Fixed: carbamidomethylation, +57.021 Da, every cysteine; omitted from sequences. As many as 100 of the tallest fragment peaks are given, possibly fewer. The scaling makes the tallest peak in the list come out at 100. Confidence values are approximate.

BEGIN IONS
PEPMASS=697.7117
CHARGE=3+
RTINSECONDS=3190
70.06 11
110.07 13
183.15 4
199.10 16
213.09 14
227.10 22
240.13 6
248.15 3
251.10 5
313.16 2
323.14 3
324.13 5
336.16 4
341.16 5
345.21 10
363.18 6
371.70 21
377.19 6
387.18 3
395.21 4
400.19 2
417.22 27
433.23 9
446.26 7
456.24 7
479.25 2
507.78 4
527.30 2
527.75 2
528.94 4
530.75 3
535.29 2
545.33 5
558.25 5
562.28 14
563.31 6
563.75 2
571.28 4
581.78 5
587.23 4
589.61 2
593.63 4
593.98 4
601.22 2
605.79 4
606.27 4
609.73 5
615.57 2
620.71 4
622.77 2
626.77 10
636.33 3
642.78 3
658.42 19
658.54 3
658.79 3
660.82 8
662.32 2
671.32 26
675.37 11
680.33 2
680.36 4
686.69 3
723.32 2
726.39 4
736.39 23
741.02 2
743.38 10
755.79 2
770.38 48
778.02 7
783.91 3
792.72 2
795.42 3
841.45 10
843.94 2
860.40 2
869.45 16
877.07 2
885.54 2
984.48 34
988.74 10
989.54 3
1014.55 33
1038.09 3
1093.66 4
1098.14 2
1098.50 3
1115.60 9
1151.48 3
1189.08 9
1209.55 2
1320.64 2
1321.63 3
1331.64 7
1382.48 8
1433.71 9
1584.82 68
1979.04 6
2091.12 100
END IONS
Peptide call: INNNIHSLNADNIIVTPTK (90%)
Mods: none
Molecular formula: C90H151N27O30
Calculated monoisotopic mass: 2090.1120 Da
Matched intensity: 19%
Bond coverage: 6 of 18
Precursor neutral mass: 2090.113 Da
Ions assigned:
  345.21 y3
  446.26 y4
  527.30 y10-H2O^2+
  545.33 y5
  658.42 y6
  660.82 b12^2+
  885.54 y8
  1320.64 b12
  1321.63 b12 13C
  1433.71 b13
  2091.12 prec

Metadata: Biological source: Cuniculiplasma divulgatum. Sample details: strain: S5 (JCM 30642T); material: cells; medium: modified DSMZ medium 88. Digest: trypsin.